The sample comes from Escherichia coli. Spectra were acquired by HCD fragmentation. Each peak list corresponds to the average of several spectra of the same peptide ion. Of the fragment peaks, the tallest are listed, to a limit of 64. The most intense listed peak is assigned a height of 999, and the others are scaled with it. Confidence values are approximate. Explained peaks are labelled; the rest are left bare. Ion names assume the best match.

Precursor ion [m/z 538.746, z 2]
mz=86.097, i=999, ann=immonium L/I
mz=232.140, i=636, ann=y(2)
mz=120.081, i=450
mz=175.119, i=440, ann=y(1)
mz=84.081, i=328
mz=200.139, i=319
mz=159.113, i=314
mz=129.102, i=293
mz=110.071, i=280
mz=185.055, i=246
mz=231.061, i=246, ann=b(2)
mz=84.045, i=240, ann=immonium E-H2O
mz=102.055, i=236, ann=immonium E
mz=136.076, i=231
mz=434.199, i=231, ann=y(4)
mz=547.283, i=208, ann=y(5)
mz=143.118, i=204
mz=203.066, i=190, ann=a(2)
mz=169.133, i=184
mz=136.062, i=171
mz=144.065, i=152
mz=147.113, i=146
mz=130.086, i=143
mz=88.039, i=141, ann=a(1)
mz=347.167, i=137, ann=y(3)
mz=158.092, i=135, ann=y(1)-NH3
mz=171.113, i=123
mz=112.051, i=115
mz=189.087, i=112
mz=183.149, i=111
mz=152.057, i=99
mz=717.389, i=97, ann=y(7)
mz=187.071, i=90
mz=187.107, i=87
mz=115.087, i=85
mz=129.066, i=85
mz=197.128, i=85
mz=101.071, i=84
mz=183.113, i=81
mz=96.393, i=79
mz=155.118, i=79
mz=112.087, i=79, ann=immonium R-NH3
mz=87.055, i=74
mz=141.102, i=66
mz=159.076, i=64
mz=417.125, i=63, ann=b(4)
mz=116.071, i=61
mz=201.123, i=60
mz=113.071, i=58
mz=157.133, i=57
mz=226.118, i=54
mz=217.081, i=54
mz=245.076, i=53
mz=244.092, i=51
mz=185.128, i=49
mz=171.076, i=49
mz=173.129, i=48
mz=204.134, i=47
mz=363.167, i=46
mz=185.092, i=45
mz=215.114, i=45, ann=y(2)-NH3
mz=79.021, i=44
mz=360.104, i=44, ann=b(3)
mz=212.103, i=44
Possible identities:
1. DDEGLLSN(deam)GR (99%)
Modifications: deamidation on N8
Molecular formula: C42H69N13O20
From protein: Intermembrane phospholipid transporter YhdP (yhdP, P46474)
Residues: 205-214
Protein's organism: Escherichia coli
Residues the ladder does not order: none